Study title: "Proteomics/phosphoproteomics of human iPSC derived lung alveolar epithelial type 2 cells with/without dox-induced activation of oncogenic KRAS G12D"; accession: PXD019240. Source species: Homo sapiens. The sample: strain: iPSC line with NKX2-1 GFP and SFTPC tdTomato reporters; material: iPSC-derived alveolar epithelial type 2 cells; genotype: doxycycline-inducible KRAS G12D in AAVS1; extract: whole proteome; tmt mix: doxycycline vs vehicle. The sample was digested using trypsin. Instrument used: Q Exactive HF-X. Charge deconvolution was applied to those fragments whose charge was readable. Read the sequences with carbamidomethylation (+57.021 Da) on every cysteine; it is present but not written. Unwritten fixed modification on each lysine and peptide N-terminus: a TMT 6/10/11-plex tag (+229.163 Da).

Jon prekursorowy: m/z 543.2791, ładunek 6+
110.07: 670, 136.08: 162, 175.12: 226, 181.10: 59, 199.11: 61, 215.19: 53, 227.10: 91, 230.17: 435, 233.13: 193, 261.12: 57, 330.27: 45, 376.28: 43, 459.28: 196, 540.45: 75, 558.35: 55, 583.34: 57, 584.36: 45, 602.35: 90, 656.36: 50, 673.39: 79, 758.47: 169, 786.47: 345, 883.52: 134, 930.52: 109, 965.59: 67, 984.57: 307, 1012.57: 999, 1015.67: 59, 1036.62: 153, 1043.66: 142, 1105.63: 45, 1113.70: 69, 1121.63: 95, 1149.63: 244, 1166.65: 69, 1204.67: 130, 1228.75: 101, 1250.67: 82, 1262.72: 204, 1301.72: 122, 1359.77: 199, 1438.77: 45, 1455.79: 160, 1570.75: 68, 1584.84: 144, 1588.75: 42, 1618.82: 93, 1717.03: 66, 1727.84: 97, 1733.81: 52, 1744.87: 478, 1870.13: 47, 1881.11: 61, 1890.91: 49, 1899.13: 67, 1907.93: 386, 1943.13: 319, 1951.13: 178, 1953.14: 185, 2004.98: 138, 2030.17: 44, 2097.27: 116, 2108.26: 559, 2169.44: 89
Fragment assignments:
175.12  y1+ +R
930.52  y6+
1455.79  y11+
1584.84  y12+ +E
1744.87  y13+ +C
1907.93  y14+ +Y
2004.98  y15+ +P
602.35  b3+ +RSE
673.39  b4+ +A
786.47  b5+ +L
883.52  b6+ +P
1012.57  b7+ +E
1149.63  b8+ +H
1250.67  b9+ +T
1166.65  y8-NH3+
583.34  y8-H2O++
1438.77  y11-NH3+
1727.84  y13-NH3+
1890.91  y14-NH3+
656.36  b4-NH3+
758.47  a5+
984.57  a7+
1121.63  a8+
540.45  prec-NH3^6
181.10  int(TP-H2O)
199.11  int(TP)
227.10  int(PE)
233.13  int(PY-CO)
261.12  int(PY)
584.36  int(PEK)
110.07  imm(H)
136.08  imm(Y)
230.17  tag ion
Candidate sequences: {"RSEALPEHTPYCEASNPRPEKGDR": "99%"}
Modified residues: only the fixed ones | Elemental formula: C132[13C]8H222N40[15N]2O45S | Calculated monoisotopic mass: 3253.6304 Da | Precursor mass error: +0.2 ppm | Matched intensity: 64% | Protein: Centrosomal protein of 170 kDa protein B (CEP170B, Q9Y4F5)